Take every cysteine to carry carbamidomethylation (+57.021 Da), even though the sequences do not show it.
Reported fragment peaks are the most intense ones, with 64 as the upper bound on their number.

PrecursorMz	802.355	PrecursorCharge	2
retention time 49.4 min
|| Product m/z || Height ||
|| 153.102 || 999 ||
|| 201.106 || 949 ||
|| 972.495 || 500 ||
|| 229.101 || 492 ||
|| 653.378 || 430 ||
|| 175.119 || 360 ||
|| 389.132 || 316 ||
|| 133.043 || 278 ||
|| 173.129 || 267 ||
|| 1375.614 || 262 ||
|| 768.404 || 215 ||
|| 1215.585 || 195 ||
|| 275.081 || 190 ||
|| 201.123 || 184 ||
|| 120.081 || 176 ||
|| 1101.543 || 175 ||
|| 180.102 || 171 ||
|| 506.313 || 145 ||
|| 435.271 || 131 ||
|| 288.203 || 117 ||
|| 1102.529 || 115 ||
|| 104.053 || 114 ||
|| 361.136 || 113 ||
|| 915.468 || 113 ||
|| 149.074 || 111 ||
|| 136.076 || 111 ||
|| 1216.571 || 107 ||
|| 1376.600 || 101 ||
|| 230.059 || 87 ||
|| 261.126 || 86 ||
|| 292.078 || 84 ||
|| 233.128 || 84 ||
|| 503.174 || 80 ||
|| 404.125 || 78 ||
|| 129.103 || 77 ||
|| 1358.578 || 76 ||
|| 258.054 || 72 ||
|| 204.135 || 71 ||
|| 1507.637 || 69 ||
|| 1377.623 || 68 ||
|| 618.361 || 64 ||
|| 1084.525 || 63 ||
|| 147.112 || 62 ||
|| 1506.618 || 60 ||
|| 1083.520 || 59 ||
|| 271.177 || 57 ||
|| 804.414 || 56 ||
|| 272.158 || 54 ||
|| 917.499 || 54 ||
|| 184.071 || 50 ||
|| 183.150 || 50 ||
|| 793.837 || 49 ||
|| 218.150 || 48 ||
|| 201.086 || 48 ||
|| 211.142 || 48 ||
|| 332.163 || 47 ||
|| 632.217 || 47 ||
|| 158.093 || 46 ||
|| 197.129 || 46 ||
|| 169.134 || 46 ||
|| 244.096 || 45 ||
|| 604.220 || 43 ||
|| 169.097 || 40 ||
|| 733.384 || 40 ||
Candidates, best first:
- PMCNEGFDFAFLR (prob. 0.99)
Matched intensity: 62%
Cleavages seen: 11 of 12
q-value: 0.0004
Protein's organism: Salmo salar
Neutral mass: 1602.695 Da
Order not fixed by the main ion series: P1-M2
Ion assignments: 175.119: y1, 288.203: y2, 435.271: y3, 506.313: y4, 653.378: y5, 768.404: y6, 915.468: y7, 972.495: y8, 1101.543: y9, 1215.585: y10, 1375.614: y11, 229.101: b2, 389.132: b3, 503.174: b4, 632.217: b5, 158.093: y1-NH3, 271.177: y2-NH3, 1083.520: y9-H2O, 1358.578: y11-NH3, 201.106: a2, 361.136: a3, 604.220: a5, 793.837: precursor-NH3^2+, 275.081: internal-CN, 292.078: internal-MC, 404.125: internal-CNE, 104.053: M immonium, 120.081: F immonium, 133.043: C(cam) immonium, 1084.525: y9-H2O iso1

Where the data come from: The material is from Salmo salar. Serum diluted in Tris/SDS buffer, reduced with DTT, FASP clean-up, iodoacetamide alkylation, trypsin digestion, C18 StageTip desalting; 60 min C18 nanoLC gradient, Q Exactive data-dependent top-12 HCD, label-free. For digestion, trypsin was used. The mass spectrometer used was Q Exactive, with HCD as the fragmentation method.